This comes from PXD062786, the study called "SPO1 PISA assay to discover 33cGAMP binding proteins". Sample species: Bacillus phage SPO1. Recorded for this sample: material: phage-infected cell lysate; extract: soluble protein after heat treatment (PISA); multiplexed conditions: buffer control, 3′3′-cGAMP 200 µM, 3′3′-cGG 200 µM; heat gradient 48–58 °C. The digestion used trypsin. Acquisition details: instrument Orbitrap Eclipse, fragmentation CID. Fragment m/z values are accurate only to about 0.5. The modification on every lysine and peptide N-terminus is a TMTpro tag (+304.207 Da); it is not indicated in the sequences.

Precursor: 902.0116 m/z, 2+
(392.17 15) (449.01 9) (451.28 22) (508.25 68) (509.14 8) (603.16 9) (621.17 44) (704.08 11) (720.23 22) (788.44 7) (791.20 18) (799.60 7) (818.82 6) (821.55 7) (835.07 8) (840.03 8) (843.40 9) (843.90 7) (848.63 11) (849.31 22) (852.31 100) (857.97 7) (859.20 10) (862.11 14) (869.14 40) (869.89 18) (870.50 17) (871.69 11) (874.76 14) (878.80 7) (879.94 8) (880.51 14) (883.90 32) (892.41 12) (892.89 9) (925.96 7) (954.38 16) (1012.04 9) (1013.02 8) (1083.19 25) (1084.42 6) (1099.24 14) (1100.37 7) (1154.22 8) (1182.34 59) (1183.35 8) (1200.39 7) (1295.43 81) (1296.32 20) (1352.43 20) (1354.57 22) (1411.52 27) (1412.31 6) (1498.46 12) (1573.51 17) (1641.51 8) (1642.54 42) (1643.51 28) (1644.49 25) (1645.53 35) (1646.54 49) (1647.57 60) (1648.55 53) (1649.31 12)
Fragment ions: 392.17 (b1), 449.01 (b2), 451.28 (y1), 508.25 (y2), 509.14 (y2+i), 603.16 (b4), 621.17 (y3), 704.08 (b5), 720.23 (y4), 791.20 (b6), 849.31 (y5), 892.89 (p-H2O²⁺), 954.38 (b7), 1083.19 (b8), 1182.34 (b9), 1183.35 (b9+i), 1200.39 (y8), 1295.43 (b10), 1296.32 (b10+i), 1352.43 (b11), 1354.57 (y10), 1411.52 (y11)
Candidate: SGPGTSYEVIGK - high
Mods: only the fixed ones | Chemical formula: C68[13C]14H133N15[15N]4O25 | Bonds covered: 10 of 11